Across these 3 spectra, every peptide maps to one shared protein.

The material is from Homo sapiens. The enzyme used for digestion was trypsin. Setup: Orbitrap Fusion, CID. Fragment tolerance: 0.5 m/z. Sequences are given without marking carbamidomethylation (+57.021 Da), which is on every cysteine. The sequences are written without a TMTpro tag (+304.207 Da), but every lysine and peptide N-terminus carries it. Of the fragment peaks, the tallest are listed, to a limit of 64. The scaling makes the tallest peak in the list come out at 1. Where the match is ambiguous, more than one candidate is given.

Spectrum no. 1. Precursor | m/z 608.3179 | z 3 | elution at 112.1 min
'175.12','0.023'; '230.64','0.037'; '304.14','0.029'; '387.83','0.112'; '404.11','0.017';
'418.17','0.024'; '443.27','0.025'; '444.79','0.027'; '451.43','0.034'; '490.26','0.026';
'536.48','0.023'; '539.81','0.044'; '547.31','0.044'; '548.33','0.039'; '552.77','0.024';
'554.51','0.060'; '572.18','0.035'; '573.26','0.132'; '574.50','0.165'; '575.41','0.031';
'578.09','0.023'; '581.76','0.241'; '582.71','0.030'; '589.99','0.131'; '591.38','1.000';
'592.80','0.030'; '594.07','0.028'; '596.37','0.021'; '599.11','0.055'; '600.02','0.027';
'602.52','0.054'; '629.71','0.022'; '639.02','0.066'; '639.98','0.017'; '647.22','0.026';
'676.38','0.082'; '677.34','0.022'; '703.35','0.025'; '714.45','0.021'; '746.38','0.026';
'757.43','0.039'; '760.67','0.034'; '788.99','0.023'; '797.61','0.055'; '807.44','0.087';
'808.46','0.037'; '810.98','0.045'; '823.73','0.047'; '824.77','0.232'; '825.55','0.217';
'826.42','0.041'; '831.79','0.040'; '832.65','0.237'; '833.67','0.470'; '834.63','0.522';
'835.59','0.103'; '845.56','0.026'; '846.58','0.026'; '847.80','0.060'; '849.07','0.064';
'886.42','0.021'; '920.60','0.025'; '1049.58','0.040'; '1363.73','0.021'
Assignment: IEEMLENAERER
Probability: 99%
Identified fragments:
'175.12','0.023' y1+; '230.64','0.037' y3++; '304.14','0.029' y2+; '387.83','0.112' y6++; '404.11','0.017' ?;
'418.17','0.024' b1+; '443.27','0.025' ?; '444.79','0.027' ?; '451.43','0.034' ?; '490.26','0.026' ?;
'536.48','0.023' ?; '539.81','0.044' ?; '547.31','0.044' b2+; '548.33','0.039' ?; '552.77','0.024' ?;
'554.51','0.060' ?; '572.18','0.035' ?; '573.26','0.132' b7-H2O++; '574.50','0.165' y9++; '575.41','0.031' ?;
'578.09','0.023' ?; '581.76','0.241' ?; '582.71','0.030' ?; '589.99','0.131' ?; '591.38','1.000' ?;
'592.80','0.030' ?; '594.07','0.028' ?; '596.37','0.021' ?; '599.11','0.055' ?; '600.02','0.027' ?;
'602.52','0.054' ?; '629.71','0.022' ?; '639.02','0.066' y10++; '639.98','0.017' ?; '647.22','0.026' ?;
'676.38','0.082' b3+; '677.34','0.022' b3+ isotope; '703.35','0.025' y11++; '714.45','0.021' ?; '746.38','0.026' ?;
'757.43','0.039' ?; '760.67','0.034' b10++; '788.99','0.023' ?; '797.61','0.055' ?; '807.44','0.087' b4+;
'808.46','0.037' b4+ isotope; '810.98','0.045' ?; '823.73','0.047' ?; '824.77','0.232' b11++; '825.55','0.217' ?;
'826.42','0.041' ?; '831.79','0.040' ?; '832.65','0.237' ?; '833.67','0.470' ?; '834.63','0.522' ?;
'835.59','0.103' ?; '845.56','0.026' ?; '846.58','0.026' ?; '847.80','0.060' ?; '849.07','0.064' ?;
'886.42','0.021' ?; '920.60','0.025' b5+; '1049.58','0.040' b6+; '1363.73','0.021' b9+

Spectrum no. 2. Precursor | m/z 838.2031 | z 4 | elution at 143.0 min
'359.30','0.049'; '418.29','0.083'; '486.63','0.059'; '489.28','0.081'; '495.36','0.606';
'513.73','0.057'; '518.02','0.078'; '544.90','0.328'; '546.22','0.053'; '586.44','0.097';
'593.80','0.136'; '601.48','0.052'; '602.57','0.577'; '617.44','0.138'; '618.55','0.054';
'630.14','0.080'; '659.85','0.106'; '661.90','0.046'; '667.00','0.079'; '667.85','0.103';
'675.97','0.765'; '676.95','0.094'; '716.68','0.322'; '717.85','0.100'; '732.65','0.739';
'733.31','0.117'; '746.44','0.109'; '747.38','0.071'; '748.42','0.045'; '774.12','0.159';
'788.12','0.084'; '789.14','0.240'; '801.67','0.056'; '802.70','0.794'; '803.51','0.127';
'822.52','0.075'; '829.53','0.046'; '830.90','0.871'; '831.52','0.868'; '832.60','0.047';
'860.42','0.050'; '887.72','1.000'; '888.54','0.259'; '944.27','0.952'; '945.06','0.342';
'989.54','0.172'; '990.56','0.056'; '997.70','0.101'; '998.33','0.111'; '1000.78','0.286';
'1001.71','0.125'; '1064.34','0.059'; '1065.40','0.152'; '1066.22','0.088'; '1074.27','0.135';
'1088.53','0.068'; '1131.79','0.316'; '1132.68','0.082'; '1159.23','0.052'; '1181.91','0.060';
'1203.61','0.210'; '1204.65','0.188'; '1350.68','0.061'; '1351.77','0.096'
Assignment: LAQENEVDFILLGGDLFHENKPSR
Probability: 99%
Identified fragments:
'359.30','0.049' y3+; '418.29','0.083' b1+; '486.63','0.059' ?; '489.28','0.081' b2+; '495.36','0.606' b6++;
'513.73','0.057' ?; '518.02','0.078' y6++; '544.90','0.328' b7++; '546.22','0.053' ?; '586.44','0.097' ?;
'593.80','0.136' ?; '601.48','0.052' ?; '602.57','0.577' b8++; '617.44','0.138' b3+; '618.55','0.054' b3+ isotope;
'630.14','0.080' ?; '659.85','0.106' y8++; '661.90','0.046' ?; '667.00','0.079' ?; '667.85','0.103' ?;
'675.97','0.765' b9++; '676.95','0.094' ?; '716.68','0.322' y16+++ or y9++; '717.85','0.100' ?; '732.65','0.739' b10++;
'733.31','0.117' ?; '746.44','0.109' b4+; '747.38','0.071' ?; '748.42','0.045' ?; '774.12','0.159' y10++;
'788.12','0.084' y18+++; '789.14','0.240' b11++; '801.67','0.056' ?; '802.70','0.794' y11++; '803.51','0.127' ?;
'822.52','0.075' ?; '829.53','0.046' ?; '830.90','0.871' y12++ or y19+++; '831.52','0.868' ?; '832.60','0.047' ?;
'860.42','0.050' b5+; '887.72','1.000' y13++; '888.54','0.259' ?; '944.27','0.952' y14++; '945.06','0.342' ?;
'989.54','0.172' b6+; '990.56','0.056' b6+ isotope; '997.70','0.101' ?; '998.33','0.111' ?; '1000.78','0.286' y15++;
'1001.71','0.125' ?; '1064.34','0.059' ?; '1065.40','0.152' ?; '1066.22','0.088' ?; '1074.27','0.135' y16++;
'1088.53','0.068' b7+; '1131.79','0.316' y17++; '1132.68','0.082' ?; '1159.23','0.052' ?; '1181.91','0.060' ?;
'1203.61','0.210' b8+; '1204.65','0.188' b8+ isotope; '1350.68','0.061' b9+; '1351.77','0.096' ?

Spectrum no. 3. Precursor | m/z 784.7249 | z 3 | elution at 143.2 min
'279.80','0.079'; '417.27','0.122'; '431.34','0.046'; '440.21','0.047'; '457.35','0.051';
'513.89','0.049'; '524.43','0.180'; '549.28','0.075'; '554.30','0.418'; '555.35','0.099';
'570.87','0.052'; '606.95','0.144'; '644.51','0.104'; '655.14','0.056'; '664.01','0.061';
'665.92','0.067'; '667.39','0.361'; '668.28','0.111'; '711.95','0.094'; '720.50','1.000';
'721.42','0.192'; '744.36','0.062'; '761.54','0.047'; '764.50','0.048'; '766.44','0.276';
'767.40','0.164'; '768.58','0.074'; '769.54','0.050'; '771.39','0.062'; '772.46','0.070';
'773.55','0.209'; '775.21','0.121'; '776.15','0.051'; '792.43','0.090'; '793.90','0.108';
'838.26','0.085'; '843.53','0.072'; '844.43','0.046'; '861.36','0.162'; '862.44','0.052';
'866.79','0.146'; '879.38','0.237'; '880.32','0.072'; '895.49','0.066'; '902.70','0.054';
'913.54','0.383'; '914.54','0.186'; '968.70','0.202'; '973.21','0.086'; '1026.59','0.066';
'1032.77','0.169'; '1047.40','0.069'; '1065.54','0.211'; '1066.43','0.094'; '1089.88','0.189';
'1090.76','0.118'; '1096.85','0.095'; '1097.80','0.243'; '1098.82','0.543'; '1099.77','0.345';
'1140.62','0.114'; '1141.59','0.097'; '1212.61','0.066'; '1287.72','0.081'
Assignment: EDENSWFNLFVIHQNR
Probability: 99%
Identified fragments:
'279.80','0.079' ?; '417.27','0.122' y3+; '431.34','0.046' ?; '440.21','0.047' ?; '457.35','0.051' y7++;
'513.89','0.049' y8++; '524.43','0.180' ?; '549.28','0.075' b2+; '554.30','0.418' y4+; '555.35','0.099' y4+ isotope;
'570.87','0.052' y9++; '606.95','0.144' b7++; '644.51','0.104' y10++; '655.14','0.056' ?; '664.01','0.061' b8++;
'665.92','0.067' ?; '667.39','0.361' y5+; '668.28','0.111' y5+ isotope; '711.95','0.094' ?; '720.50','1.000' b9++;
'721.42','0.192' ?; '744.36','0.062' ?; '761.54','0.047' ?; '764.50','0.048' a4+; '766.44','0.276' y6+;
'767.40','0.164' y6+ isotope; '768.58','0.074' ?; '769.54','0.050' ?; '771.39','0.062' ?; '772.46','0.070' ?;
'773.55','0.209' ?; '775.21','0.121' ?; '776.15','0.051' ?; '792.43','0.090' b4+; '793.90','0.108' b10++;
'838.26','0.085' y13++; '843.53','0.072' b11++; '844.43','0.046' ?; '861.36','0.162' b5-H2O+; '862.44','0.052' ?;
'866.79','0.146' ?; '879.38','0.237' b5+; '880.32','0.072' b5+ isotope; '895.49','0.066' y7-H2O+; '902.70','0.054' y14++;
'913.54','0.383' y7+; '914.54','0.186' y7+ isotope; '968.70','0.202' b13++; '973.21','0.086' ?; '1026.59','0.066' y8+;
'1032.77','0.169' b14++; '1047.40','0.069' b6-H2O+; '1065.54','0.211' b6+; '1066.43','0.094' b6+ isotope; '1089.88','0.189' b15++;
'1090.76','0.118' ?; '1096.85','0.095' ?; '1097.80','0.243' ?; '1098.82','0.543' ?; '1099.77','0.345' ?;
'1140.62','0.114' y9+; '1141.59','0.097' y9+ isotope; '1212.61','0.066' b7+; '1287.72','0.081' y10+

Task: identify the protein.
Double-strand break repair protein MRE11 (MRE11, P49959).

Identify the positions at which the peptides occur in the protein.
LAQENEVDFILLGGDLFHENKPSR (46-69), EDENSWFNLFVIHQNR (205-220), IEEMLENAERER (340-351).

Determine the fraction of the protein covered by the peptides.
Of 708 residues, they cover 52 (7%).